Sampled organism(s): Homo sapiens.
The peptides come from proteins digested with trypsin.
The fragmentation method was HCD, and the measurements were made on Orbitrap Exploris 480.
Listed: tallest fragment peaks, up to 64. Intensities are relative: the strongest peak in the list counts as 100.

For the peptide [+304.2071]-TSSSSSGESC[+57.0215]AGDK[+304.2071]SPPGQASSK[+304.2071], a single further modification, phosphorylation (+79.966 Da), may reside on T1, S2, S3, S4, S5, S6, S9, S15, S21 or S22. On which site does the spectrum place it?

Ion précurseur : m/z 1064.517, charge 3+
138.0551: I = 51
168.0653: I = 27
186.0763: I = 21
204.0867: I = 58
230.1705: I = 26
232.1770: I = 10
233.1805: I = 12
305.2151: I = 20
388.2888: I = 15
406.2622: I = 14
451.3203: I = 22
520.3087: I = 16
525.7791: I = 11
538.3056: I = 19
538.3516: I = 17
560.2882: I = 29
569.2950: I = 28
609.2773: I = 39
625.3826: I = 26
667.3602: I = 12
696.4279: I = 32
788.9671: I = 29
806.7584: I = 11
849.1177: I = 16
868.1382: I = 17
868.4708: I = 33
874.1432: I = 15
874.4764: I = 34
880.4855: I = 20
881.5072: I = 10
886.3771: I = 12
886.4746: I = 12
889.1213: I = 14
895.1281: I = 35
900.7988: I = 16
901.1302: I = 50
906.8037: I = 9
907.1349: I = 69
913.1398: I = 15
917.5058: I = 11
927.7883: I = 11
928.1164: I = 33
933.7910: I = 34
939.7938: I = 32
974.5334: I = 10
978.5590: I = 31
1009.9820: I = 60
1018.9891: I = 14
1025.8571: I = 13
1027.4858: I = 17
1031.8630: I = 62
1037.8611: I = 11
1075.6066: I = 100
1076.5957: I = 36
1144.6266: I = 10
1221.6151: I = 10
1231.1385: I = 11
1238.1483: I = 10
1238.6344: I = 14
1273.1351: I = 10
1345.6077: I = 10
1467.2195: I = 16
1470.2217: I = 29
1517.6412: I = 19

The modification must be on S15, not on S9, to fit b11 at 1345.6077 and b13 at 1517.6412. What is seen for y4 at 696.4279, y7 at 978.5590 and y8 at 1075.6066 fits S15 and does not fit S21. The observation of y4 at 696.4279, y7 at 978.5590 and y8 at 1075.6066 is consistent with S15 and inconsistent with S22. The modification lies on S15, hence [+304.2071]-TSSSSSGESC[+57.0215]AGDK[+304.2071]S[+79.9663]PPGQASSK[+304.2071].

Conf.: firm
Interpreted peaks:
1075.6066,y8
1031.8630,p-98^3+
1009.9820,b15-98^2+
696.4279,y4
978.5590,y7
788.9671,y10-98^2+
625.3826,y3
451.3203,y1
305.2151,tag ion
538.3056,y8^2+
1517.6412,b13
1027.4858,b8
538.3516,y2
406.2622,b1
886.4746,y11-18^2+
667.3602,b4
1144.6266,y9-98
1345.6077,b11
881.5072,y6